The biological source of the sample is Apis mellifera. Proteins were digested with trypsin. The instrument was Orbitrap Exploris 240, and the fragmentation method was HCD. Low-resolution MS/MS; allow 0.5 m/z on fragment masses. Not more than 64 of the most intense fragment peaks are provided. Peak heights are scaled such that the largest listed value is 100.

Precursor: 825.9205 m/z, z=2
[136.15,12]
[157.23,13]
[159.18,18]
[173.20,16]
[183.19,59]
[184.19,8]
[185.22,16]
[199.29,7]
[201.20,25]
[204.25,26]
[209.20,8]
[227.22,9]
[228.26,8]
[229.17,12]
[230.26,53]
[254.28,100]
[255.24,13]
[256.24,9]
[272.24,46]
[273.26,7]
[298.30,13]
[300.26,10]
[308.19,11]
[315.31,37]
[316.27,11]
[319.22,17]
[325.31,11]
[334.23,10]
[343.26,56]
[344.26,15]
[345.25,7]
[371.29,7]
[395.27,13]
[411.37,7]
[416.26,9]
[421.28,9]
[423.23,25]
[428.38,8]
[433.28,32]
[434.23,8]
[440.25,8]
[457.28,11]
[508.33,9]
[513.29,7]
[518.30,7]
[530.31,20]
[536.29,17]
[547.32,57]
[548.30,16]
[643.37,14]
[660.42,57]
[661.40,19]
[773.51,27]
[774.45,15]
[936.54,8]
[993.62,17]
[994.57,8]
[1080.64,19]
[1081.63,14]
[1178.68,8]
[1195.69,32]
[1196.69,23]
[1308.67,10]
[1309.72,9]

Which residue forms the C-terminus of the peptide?
Lysine, written K.

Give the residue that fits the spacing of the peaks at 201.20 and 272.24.
Observed difference: 71.04. Matching residue: alanine (A). Residue mass: 71.04.

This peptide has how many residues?
A total of 16 residues.

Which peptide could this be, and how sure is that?
ISAAIDSGYILNNDGK (high)

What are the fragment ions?
ion	m/z
Imm-Y	136.15
a2	173.20
b2-H2O	183.19
b2	201.20
y2	204.25
b3-H2O	254.28
b3	272.24
a4	315.31
y3	319.22
b4-H2O	325.31
b4	343.26
y4-NH3	416.26
a5	428.38
y4	433.28
y4 iso1	434.23
y5-NH3	530.31
y5	547.32
y5 iso1	548.30
y6-NH3	643.37
y6	660.42
y6 iso1	661.40
y7	773.51
y7 iso1	774.45
y8	936.54
y9	993.62
y9 iso1	994.57
y10	1080.64
y10 iso1	1081.63
y11	1195.69
y11 iso1	1196.69
y12	1308.67
y12 iso1	1309.72